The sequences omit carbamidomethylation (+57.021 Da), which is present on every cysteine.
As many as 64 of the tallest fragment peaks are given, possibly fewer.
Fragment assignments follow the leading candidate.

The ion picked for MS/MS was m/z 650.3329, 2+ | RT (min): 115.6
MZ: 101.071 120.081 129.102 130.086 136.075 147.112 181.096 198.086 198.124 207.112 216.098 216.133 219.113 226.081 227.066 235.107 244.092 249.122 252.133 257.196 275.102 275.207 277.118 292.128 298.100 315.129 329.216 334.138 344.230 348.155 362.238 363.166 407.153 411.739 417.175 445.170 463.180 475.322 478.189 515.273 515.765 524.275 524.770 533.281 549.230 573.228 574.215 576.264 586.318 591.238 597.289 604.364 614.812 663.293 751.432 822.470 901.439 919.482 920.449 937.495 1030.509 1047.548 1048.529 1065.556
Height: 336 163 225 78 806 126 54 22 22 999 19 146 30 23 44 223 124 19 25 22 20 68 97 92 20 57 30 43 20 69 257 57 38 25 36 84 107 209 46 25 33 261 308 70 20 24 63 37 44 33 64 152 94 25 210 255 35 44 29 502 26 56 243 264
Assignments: 147.112 = y1, 275.207 = y2, 362.238 = y3, 475.322 = y4, 604.364 = y5, 751.432 = y6, 822.470 = y7, 411.739 = y7++, 937.495 = y8, 1065.556 = y9, 533.281 = y9++, 614.812 = y10++, 235.107 = b2, 363.166 = b3, 478.189 = b4, 549.230 = b5, 129.102 = y1-H2O, 130.086 = y1-NH3, 257.196 = y2-H2O, 344.230 = y3-H2O, 919.482 = y8-H2O, 1047.548 = y9-H2O, 1048.529 = y9-NH3, 524.275 = y9-H2O++, 524.770 = y9-NH3++, 207.112 = a2, 198.124 = SK-H2O internal, 216.098 = QD-CO internal, 216.133 = SK internal, 219.113 = AF internal, 244.092 = QD internal, 249.122 = FE-CO internal, 277.118 = FE internal, 292.128 = YQ internal, 315.129 = QDA internal, 329.216 = ISK internal, 334.138 = DAF internal, 348.155 = AFE internal, 407.153 = YQD internal, 463.180 = DAFE internal, 101.071 = immonium Q, 120.081 = immonium F, 136.075 = immonium Y
Rank 1: AYQDAFEISKK [99%]
Modified residues: none; Formula: C59H90N14O19; Calculated monoisotopic mass: 1298.6507 Da; Explained intensity: 90%; Backbone bonds with an ion: 10 of 10; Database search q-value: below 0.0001; Observed mass: 1298.651 Da

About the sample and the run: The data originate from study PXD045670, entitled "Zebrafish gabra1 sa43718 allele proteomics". The analysed material came from Danio rerio. Proteomics of whole brain homogenates from zebrafish larvae carrying the gabra1 sa43718 nonsense allele compared with wildtype siblings. Pools of nine brains per genotype with two biological replicates were analysed to find proteins with abnormal expression after loss of gabra1 function. Sample conditions: material: whole brain homogenate. Proteins were proteolysed with trypsin. Instrument = Q Exactive.